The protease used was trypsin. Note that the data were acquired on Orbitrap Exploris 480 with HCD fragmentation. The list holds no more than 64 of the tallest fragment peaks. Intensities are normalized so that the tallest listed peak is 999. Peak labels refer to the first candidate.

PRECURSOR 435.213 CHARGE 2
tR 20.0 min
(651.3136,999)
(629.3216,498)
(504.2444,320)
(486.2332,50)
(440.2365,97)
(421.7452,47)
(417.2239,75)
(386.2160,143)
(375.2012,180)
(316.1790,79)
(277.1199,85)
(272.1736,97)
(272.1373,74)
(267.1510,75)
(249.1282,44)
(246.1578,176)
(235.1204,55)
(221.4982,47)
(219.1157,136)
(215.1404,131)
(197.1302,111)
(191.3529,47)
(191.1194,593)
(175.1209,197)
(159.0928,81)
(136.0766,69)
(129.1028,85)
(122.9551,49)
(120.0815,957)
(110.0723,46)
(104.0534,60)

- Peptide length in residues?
  7 residues in total.

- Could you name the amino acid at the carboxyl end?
  Residue: arginine (R).

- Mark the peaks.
  * 175.12 = y1
* 246.16 = y2
* 375.20 = y3
* 504.24 = y4
* 651.31 = y5
* 219.12 = b2
* 486.23 = y4-H2O
* 191.12 = a2
* 277.12 = internal FE
* 120.08 = immonium F

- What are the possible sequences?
  AFFEEAR
Confidence in the match: firm, 99%

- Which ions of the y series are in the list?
  y1, y2, y3, y4 and y5.

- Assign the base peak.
  The peak at m/z 651.3136 is y5: the last 5 residues (FEEAR), charge 1+.

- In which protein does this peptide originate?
  Histidine kinase (C3Y92_18395, A0A4P6I4Z7, Solidesulfovibrio carbinolicus), residues 282 to 288.

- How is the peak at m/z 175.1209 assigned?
  m/z 175.1209 is labelled y1, which refers to the last residue (R), charge 1+.